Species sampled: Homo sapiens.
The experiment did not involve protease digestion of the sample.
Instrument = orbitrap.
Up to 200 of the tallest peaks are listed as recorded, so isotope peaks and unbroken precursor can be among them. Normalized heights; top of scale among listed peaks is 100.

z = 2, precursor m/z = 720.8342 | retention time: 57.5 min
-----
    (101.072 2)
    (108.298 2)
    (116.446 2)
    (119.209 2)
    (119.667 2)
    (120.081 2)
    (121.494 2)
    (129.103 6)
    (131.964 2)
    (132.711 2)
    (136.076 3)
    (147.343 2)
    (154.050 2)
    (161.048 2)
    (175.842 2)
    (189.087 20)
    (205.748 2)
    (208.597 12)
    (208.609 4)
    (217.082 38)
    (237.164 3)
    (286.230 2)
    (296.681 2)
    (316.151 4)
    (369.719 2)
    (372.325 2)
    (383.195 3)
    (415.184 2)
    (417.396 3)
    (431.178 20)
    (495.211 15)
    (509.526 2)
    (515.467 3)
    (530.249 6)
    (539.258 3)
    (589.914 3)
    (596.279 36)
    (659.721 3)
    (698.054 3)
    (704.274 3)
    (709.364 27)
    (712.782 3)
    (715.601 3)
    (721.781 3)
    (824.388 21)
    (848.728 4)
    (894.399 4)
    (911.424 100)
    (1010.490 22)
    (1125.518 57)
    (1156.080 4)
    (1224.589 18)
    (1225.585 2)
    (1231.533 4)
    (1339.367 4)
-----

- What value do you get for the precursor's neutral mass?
  1439.654 Da; that is (m/z − 1.00728) times 2.

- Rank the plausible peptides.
  SEVDVSDLGSRNY (99%)

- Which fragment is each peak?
  Imm-Y = 136.076; a2 = 189.087; b2 = 217.082; b3 = 316.151; b4 = 431.178; b5 = 530.249; y4 = 539.258; y5 = 596.279; y6 = 709.364; y7 = 824.388; y8-17 = 894.399; y8 = 911.424; y9 = 1010.490; y10 = 1125.518; y11 = 1224.589; y11 M+1 = 1225.585

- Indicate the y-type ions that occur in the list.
  y4, y5, y6, y7, y8, y9, y10 and y11.

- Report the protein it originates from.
  Single Ig IL-1-related receptor (SIGIRR, Q6IA17), residues 383 to 395.